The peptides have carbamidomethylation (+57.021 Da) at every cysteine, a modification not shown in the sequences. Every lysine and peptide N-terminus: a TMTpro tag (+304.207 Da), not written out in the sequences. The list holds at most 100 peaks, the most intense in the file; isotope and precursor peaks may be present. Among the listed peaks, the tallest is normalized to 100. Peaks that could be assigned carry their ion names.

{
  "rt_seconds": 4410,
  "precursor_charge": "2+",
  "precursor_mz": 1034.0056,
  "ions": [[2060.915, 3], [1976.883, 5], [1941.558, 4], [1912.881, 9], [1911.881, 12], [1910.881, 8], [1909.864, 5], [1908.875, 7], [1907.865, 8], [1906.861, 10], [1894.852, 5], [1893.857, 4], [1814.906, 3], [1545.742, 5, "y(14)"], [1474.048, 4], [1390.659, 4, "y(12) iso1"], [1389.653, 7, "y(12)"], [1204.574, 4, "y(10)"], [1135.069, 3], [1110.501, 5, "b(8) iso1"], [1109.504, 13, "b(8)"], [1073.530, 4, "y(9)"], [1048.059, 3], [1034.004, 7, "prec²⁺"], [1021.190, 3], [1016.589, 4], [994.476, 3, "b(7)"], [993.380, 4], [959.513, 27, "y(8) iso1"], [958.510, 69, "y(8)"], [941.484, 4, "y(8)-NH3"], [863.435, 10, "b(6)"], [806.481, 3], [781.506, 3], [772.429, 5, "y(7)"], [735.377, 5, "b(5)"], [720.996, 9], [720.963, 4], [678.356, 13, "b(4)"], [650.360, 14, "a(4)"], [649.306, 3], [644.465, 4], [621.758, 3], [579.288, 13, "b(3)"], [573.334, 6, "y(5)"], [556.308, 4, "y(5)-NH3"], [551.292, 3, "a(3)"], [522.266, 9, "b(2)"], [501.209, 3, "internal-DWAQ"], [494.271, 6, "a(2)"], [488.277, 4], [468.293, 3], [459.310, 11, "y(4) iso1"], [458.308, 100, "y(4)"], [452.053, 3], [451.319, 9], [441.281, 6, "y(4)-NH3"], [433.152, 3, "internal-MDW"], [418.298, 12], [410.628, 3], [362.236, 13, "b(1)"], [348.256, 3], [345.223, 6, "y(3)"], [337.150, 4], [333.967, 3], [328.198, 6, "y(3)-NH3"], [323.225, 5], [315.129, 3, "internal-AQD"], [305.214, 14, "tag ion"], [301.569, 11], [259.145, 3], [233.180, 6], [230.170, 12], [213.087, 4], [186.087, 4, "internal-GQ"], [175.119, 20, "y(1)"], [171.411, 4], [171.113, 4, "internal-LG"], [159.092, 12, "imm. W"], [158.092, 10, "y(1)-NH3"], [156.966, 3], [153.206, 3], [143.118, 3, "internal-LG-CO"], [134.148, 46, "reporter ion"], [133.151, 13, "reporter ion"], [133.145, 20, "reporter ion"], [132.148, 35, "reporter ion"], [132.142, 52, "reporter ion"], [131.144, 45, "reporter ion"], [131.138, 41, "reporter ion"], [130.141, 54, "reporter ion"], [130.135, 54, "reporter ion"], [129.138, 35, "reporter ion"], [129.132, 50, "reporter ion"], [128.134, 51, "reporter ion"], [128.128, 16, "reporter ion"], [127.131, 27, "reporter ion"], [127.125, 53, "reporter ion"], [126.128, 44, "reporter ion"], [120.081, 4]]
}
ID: GCGVGQMDWAQDLGLR [high]
Mods: only the fixed ones
Formula: C81[13C]7H140N24[15N]2O27S2
Calculated monoisotopic mass: 2065.9998 Da
Intensity explained: 82%
Bonds covered: 13 of 15
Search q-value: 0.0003
Protein match: Tankyrase 1 binding protein 1 (Tnks1bp1, D3ZF26)
Location: 1311-1326
Protein's organism: Rattus norvegicus

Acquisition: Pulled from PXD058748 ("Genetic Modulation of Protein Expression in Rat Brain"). Material from Rattus norvegicus was analysed. Sample conditions: material: whole brain. The protease used was trypsin. Instrument and fragmentation method: Orbitrap Fusion, HCD.